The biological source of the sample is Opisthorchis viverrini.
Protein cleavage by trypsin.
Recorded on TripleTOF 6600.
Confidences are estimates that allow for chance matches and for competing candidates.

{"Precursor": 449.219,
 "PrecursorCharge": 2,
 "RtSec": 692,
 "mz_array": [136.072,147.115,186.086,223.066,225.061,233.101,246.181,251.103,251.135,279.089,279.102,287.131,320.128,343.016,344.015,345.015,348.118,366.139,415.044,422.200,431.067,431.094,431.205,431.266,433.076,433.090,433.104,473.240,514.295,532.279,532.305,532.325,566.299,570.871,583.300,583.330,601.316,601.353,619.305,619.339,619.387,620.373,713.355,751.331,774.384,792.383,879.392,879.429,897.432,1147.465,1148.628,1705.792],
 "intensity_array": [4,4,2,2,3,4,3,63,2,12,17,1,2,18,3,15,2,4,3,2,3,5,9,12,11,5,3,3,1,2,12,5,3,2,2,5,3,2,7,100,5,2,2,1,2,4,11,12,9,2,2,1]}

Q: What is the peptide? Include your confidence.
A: DYSTGQVK
Match probability: 0.98

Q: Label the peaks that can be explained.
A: 619.339 -> y6; 251.103 -> a2; 279.102 -> b2; 532.305 -> y5; 431.266 -> y4; 897.432 -> p; 366.139 -> b3; 147.115 -> y1; 246.181 -> y2; 348.118 -> b3-H2O; 514.295 -> y5-H2O; 751.331 -> b7

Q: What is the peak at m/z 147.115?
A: Assignment for m/z 147.115: y1, i.e. the last residue (K), charge 1+.

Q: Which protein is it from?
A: Glycosyl hydrolase, family 31 (X801_01528, A0A1S8X760), residues 510 to 517.

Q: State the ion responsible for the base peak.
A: m/z 619.339 represents y6, namely the last 6 residues (STGQVK), charge 1+.

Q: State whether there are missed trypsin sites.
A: None.